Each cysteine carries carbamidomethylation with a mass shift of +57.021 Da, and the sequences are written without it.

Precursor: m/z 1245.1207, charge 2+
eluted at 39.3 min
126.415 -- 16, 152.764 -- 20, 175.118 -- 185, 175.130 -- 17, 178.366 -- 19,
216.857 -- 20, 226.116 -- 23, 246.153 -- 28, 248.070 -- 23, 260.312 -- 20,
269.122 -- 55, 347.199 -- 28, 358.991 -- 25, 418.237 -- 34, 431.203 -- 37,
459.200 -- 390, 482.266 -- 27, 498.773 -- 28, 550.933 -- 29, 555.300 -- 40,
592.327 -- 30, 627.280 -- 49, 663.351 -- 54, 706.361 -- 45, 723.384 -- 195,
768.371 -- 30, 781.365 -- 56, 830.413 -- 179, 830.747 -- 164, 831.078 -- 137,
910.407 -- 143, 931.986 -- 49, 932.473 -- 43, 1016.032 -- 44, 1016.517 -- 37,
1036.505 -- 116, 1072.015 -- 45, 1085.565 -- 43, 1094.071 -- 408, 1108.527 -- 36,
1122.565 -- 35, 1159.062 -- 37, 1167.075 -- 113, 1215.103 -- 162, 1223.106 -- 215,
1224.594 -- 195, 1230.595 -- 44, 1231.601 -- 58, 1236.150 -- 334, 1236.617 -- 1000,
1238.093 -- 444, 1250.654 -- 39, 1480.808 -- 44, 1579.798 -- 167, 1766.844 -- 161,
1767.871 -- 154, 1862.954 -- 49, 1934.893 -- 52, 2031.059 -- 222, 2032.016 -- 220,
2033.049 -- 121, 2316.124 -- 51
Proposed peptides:
  [Acetyl]-MERPAPGEVVMSQAIQPAHATAR [firm, 99%]
Bonds covered: 14 of 22
From protein: Acetyl-coenzyme A thioesterase (ACOT12, Q8WYK0)
Residues: 1-23
Taxon: Homo sapiens
Measured neutral mass: 2488.227 Da
Order not shown by the fragments: M1-E2, P4-A5, P6-G7, S12-Q16
Peak annotations:
126.415 -- 16 (unknown), 152.764 -- 20 (unknown), 175.118 -- 185 (y1), 175.130 -- 17 (unknown), 178.366 -- 19 (unknown),
216.857 -- 20 (unknown), 226.116 -- 23 (QP internal), 246.153 -- 28 (y2), 248.070 -- 23 (unknown), 260.312 -- 20 (unknown),
269.122 -- 55 (unknown), 347.199 -- 28 (y3), 358.991 -- 25 (unknown), 418.237 -- 34 (y4), 431.203 -- 37 (a3),
459.200 -- 390 (b3), 482.266 -- 27 (unknown), 498.773 -- 28 (unknown), 550.933 -- 29 (unknown), 555.300 -- 40 (y5),
592.327 -- 30 (unknown), 627.280 -- 49 (b5), 663.351 -- 54 (unknown), 706.361 -- 45 (y7-NH3), 723.384 -- 195 (y7),
768.371 -- 30 (unknown), 781.365 -- 56 (b7), 830.413 -- 179 (unknown), 830.747 -- 164 (unknown), 831.078 -- 137 (unknown),
910.407 -- 143 (b8), 931.986 -- 49 (y18++), 932.473 -- 43 (b17++), 1016.032 -- 44 (y20++), 1016.517 -- 37 (unknown),
1036.505 -- 116 (b19++), 1072.015 -- 45 (b20++), 1085.565 -- 43 (y21-NH3++), 1094.071 -- 408 (y21++), 1108.527 -- 36 (b10),
1122.565 -- 35 (b21++), 1159.062 -- 37 (unknown), 1167.075 -- 113 (unknown), 1215.103 -- 162 (unknown), 1223.106 -- 215 (unknown),
1224.594 -- 195 (unknown), 1230.595 -- 44 (unknown), 1231.601 -- 58 (unknown), 1236.150 -- 334 (unknown), 1236.617 -- 1000 (precursor-NH3++),
1238.093 -- 444 (unknown), 1250.654 -- 39 (y12), 1480.808 -- 44 (unknown), 1579.798 -- 167 (unknown), 1766.844 -- 161 (b16),
1767.871 -- 154 (unknown), 1862.954 -- 49 (y18), 1934.893 -- 52 (unknown), 2031.059 -- 222 (y20), 2032.016 -- 220 (unknown),
2033.049 -- 121 (unknown), 2316.124 -- 51 (unknown)

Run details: Organism: Homo sapiens. Digestion was done with trypsin. These are HCD spectra.